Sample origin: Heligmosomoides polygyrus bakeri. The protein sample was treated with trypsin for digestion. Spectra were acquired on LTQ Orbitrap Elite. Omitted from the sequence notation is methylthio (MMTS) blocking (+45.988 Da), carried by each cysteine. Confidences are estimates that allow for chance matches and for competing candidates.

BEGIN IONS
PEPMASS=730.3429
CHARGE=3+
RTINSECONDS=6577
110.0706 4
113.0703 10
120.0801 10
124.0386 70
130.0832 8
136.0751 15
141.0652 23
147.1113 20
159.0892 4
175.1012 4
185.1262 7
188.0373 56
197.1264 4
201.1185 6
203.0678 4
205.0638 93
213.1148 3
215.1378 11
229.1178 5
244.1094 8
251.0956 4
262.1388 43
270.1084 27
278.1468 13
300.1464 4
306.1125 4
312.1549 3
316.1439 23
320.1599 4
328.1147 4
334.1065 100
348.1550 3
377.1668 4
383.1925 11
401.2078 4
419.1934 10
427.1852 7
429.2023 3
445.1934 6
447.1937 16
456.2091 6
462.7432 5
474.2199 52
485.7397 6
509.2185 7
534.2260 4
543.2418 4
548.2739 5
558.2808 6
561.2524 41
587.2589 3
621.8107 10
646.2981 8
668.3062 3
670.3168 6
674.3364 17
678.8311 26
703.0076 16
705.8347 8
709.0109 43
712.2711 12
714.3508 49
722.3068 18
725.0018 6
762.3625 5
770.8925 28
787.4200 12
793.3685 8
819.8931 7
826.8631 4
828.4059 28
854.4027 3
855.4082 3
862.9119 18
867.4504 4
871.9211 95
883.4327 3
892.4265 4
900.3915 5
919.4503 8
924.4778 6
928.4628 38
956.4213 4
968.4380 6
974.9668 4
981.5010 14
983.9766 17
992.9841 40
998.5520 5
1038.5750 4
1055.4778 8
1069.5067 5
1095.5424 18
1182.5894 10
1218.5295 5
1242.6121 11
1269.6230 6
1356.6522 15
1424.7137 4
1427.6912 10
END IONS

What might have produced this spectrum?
{"GM[Oxidation]ELSDLANFNGHLLSPDDK": "99%"}

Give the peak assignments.
b3 = 334.1065 | y16(2+) = 871.9211 | b2 = 205.0638 | y4 = 474.2199 | y13(2+) = 714.3508 | parent-64(3+) = 709.0109 | y2 = 262.1388 | y5 = 561.2524 | y18(2+) = 992.9841 | y17(2+) = 928.4628 | y14(2+) = 770.8925 | y15(2+) = 828.4059 | b3-64 = 270.1084 | y12(2+) = 678.8311 | b2-64 = 141.0652 | y1 = 147.1113 | y10 = 1095.5424 | y16-18(2+) = 862.9119 | y18-18(2+) = 983.9766 | y6 = 674.3364 | b4 = 447.1937 | y12 = 1356.6522 | y9 = 981.5010 | y7 = 787.4200 | b4-64 = 383.1925 | y11 = 1242.6121 | a4 = 419.1934 | Imm-F = 120.0801 | y13 = 1427.6912 | y11(2+) = 621.8107 | y17-18(2+) = 919.4503 | y13-17(2+) = 705.8347 | y15-17(2+) = 819.8931 | y4-18 = 456.2091 | y12-17(2+) = 670.3168 | ELSD internal = 445.1934 | y8 = 924.4778 | y10(2+) = 548.2739 | y8(2+) = 462.7432 | DL internal = 229.1178 | y3 = 377.1668 | y5-18 = 543.2418 | Imm-H = 110.0706 | PDD internal = 328.1147 | b5 = 534.2260 | a3 = 306.1125 | SD internal = 203.0678